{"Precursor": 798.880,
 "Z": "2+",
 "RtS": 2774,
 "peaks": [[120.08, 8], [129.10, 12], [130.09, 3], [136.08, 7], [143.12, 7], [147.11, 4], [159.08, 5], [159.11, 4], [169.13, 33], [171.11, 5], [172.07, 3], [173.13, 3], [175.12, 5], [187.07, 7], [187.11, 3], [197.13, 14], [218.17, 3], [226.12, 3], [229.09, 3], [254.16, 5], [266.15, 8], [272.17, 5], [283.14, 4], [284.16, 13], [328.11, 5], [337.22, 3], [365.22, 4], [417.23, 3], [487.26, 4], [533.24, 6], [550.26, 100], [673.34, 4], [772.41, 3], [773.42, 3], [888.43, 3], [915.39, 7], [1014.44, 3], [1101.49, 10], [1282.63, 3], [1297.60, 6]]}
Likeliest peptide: DAIPVSVSYDPRYD (0.90)
Modified residues: none
Molecular formula: C71H105N17O25
Calculated monoisotopic mass: 1595.7468 Da
Bonds covered: 6 of 13
From protein: Allergen Asp f 15 (AFUA_2G12630, O60022)
Protein positions: 29-42
Neutral mass: 1595.745 Da
Specificity: one end was not made by the enzyme
Residues the ladder does not order: D1-A2, P4-V5, S8-D10, P11-D14
Matched peaks: 136.08 Imm-Y, 159.08 a2, 159.11 internal VS-CO, 169.13 internal PV-CO, 187.07 b2, 187.11 internal VS, 197.13 internal PV, 254.16 internal PR, 266.15 internal PVS-H2O, 284.16 internal PVS, 417.23 internal PRY, 533.24 y4-NH3, 550.26 y4, 915.39 y7, 1014.44 y8, 1101.49 y9, 1282.63 b12-H2O, 1297.60 y11

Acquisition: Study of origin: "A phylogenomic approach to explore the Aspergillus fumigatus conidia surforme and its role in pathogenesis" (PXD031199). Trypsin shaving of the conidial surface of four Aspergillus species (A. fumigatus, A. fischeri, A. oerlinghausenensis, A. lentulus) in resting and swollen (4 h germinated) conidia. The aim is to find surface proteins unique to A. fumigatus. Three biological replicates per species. Sample details: material: conidial surface peptides (trypsin shaving); medium: potato dextrose agar. Digestion was done with trypsin. Instrument used: Q Exactive HF.